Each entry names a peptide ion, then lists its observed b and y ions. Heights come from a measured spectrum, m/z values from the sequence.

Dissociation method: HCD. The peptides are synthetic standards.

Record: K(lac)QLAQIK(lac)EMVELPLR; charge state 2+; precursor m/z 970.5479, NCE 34
329.182 [999] [b(2)]
1186.650 [803] [y(9)]
1498.830 [622] [y(12)]
1299.734 [610] [y(10)]
442.266 [610] [b(3)]
385.256 [466] [y(3)]
1427.793 [441] [y(11)]
986.534 [438] [y(8)]
1611.914 [434] [y(13)]
498.340 [430] [y(4)]
857.491 [297] [y(7)]
175.119 [249] [y(1)]
627.382 [208] [y(5)]
513.303 [203] [b(4)]
726.451 [163] [y(6)]
641.362 [72] [b(5)]
754.446 [44] [b(6)]
288.203 [30] [y(2)]
1739.972 [27] [y(14)]

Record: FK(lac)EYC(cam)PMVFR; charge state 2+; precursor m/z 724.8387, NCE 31
348.192 [999] [b(2)]
649.349 [773] [y(5)]
477.234 [584] [b(3)]
175.119 [559] [y(1)]
322.187 [226] [y(2)]
421.256 [125] [y(3)]
552.296 [70] [y(4)]
640.298 [58] [b(4)]
972.443 [14] [y(7)]

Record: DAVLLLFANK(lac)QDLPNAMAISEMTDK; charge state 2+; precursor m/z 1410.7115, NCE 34
1307.597 [999] [y(12)]
286.140 [930] [b(3)]
399.224 [751] [b(4)]
710.303 [625] [y(6)]
512.308 [571] [b(5)]
894.424 [445] [y(8)]
363.187 [389] [y(3)]
1420.681 [245] [y(13)]
494.228 [218] [y(4)]
823.387 [215] [y(7)]
147.113 [183] [y(1)]
187.071 [178] [b(2)]
623.271 [177] [y(5)]
262.140 [170] [y(2)]
1025.464 [160] [y(9)]
1096.501 [150] [y(10)]
625.392 [143] [b(6)]
1157.656 [139] [b(10)]
1535.708 [120] [y(14)]
772.460 [94] [b(7)]

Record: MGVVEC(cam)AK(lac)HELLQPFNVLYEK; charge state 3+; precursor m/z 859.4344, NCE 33
1009.535 [999] [y(8)]
288.138 [663] [b(3)]
189.069 [584] [b(2)]
439.219 [283] [y(3)]
552.303 [263] [y(4)]
765.414 [164] [y(6)]
1250.678 [148] [y(10)]
276.155 [117] [y(2)]
1137.594 [113] [y(9)]
505.271 [112] [y(8)^2]
651.371 [98] [y(5)]
912.483 [94] [y(7)]
147.113 [90] [y(1)]
387.206 [86] [b(4)]
1363.762 [78] [y(11)]
1492.805 [55] [y(12)]
815.435 [54] [y(13)^2]
1629.864 [53] [y(13)]
516.249 [37] [b(5)]
1151.074 [30] [b(19)^2]
915.493 [21] [y(14)^2]
1223.128 [18] [y(20)^2]
1829.980 [14] [y(14)]

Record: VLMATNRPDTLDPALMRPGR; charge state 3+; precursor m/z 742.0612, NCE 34
449.258 [999] [y(8)^2]
1327.667 [364] [b(12)]
998.509 [95] [b(9)]
213.160 [51] [b(2)]
897.509 [47] [y(8)]
175.119 [41] [y(1)]
329.193 [35] [y(3)]
613.837 [34] [y(11)^2]
1006.512 [33] [y(18)^2]
719.877 [19] [y(13)^2]
786.429 [13] [b(7)]
940.992 [12] [y(17)^2]
671.351 [11] [y(12)^2]
344.200 [11] [b(3)]
729.419 [10] [y(6)]
365.213 [10] [y(6)^2]
616.335 [10] [y(5)]
1063.054 [9] [y(19)^2]
800.456 [9] [y(7)]
1099.556 [9] [b(10)]
506.771 [7] [y(9)^2]
1212.641 [7] [b(11)]
400.732 [6] [y(7)^2]
1012.536 [5] [y(9)]
1025.532 [5] [b(19)^2]
1226.667 [5] [y(11)]
485.294 [5] [y(4)]
948.495 [5] [b(17)^2]
308.671 [4] [y(5)^2]
854.949 [4] [y(15)^2]
1495.757 [3] [b(14)]
905.473 [3] [y(16)^2]

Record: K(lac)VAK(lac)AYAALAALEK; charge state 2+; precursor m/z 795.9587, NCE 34
1020.572 [999] [y(10)]
371.229 [999] [b(3)]
1291.726 [917] [y(12)]
300.192 [889] [b(2)]
949.535 [726] [y(9)]
531.314 [431] [y(5)]
460.277 [398] [y(4)]
1220.688 [366] [y(11)]
786.472 [355] [y(8)]
715.435 [289] [y(7)]
644.398 [274] [y(6)]
389.239 [217] [y(3)]
276.155 [192] [y(2)]
147.113 [184] [y(1)]
571.345 [149] [b(4)]
947.520 [102] [b(8)]
642.382 [100] [b(5)]
1390.794 [95] [y(13)]
474.263 [84] [b(8)^2]
876.483 [66] [b(7)]
805.445 [43] [b(6)]
438.745 [36] [b(7)^2]
530.805 [28] [b(9)^2]
1060.604 [21] [b(9)]
610.848 [21] [y(11)^2]

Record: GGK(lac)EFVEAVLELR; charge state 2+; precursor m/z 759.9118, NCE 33
1075.615 [999] [y(9)]
829.478 [914] [y(7)]
315.166 [837] [b(3)]
928.546 [837] [y(8)]
1204.657 [718] [y(10)]
700.435 [417] [y(6)]
288.203 [290] [y(2)]
530.330 [229] [y(4)]
444.209 [193] [b(4)]
629.398 [166] [y(5)]
175.119 [161] [y(1)]
417.246 [123] [y(3)]
591.277 [83] [b(5)]
690.346 [36] [b(6)]
115.050 [26] [b(2)]
890.425 [15] [b(8)]
819.388 [12] [b(7)]
989.494 [9] [b(9)]
1404.773 [6] [y(11)]